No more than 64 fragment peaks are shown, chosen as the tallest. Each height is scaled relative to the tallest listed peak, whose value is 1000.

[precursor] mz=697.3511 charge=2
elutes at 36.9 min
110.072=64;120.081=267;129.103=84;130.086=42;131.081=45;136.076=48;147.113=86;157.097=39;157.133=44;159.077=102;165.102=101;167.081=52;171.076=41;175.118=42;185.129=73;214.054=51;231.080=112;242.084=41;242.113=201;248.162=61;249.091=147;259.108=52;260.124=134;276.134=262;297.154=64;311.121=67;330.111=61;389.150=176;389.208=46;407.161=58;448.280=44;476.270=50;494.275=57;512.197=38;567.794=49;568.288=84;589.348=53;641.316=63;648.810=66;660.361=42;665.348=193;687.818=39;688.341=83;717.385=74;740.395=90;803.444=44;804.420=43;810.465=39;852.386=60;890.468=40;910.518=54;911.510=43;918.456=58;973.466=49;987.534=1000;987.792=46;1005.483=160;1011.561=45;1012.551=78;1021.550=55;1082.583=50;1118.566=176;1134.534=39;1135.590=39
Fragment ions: 120.081 -> imm(F) | 129.103 -> y1-18 | 130.086 -> y1-17 | 147.113 -> y1 | 242.113 -> internal SGP | 259.108 -> b2-17 | 276.134 -> b2 | 448.280 -> y4 | 660.361 -> y6 | 688.341 -> prec-18(2+) | 717.385 -> y7 | 804.420 -> y8 | 918.456 -> y9 | 1005.483 -> y10 | 1118.566 -> y11
Top candidate: FQLSNSGPN[Deamidated]STLK
Probability: 95%
Not ruled out: none close
Mass error: -0.6 ppm; Intensity explained: 29%; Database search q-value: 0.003; Neutral mass: 1392.688 Da; Order not shown by the fragments: F1-Q2, P8-N9, S10-L12

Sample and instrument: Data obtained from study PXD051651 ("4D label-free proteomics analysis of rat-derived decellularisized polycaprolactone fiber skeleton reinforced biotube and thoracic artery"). The analysed material came from Rattus norvegicus. Decellularized scaffolds trypsin-digested; peptides separated on EASY-nLC 1000 nano-UHPLC, NSI ionization, analysed label-free (4D) on Orbitrap Exploris 480. Sample details: material: decellularized polycaprolactone fiber reinforced biotube. Digest: trypsin. The peptide ions were fragmented by HCD.